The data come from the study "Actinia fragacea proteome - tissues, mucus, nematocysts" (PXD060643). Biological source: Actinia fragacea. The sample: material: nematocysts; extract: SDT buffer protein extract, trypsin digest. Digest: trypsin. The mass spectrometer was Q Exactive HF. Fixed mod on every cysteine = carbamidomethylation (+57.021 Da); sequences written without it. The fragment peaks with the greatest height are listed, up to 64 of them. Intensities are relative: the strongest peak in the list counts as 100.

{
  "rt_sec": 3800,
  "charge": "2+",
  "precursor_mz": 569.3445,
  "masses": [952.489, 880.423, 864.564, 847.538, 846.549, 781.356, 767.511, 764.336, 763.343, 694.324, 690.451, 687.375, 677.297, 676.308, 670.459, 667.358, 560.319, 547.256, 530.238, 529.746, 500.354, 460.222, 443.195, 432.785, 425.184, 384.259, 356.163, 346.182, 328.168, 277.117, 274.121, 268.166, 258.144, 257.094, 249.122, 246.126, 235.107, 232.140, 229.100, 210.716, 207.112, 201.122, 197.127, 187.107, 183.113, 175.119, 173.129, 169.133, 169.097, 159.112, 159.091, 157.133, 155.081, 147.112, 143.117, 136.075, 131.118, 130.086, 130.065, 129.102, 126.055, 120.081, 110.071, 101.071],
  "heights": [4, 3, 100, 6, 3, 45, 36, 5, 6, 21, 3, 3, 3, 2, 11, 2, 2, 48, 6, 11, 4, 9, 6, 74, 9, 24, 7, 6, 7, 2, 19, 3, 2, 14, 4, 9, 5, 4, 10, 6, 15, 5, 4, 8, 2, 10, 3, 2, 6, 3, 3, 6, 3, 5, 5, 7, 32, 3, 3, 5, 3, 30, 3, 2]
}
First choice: LCPPGLVLLR 0.99
Explained intensity: 42%
Fragment annotation: 864.56 y8, 432.79 y8^2, 767.51 y7, 384.26 y7^2, 274.12 b2, 670.46 y6, 175.12 y1, 246.13 a2, 847.54 y8-17, 500.35 y4, 268.17 int. PGL, 155.08 int. PG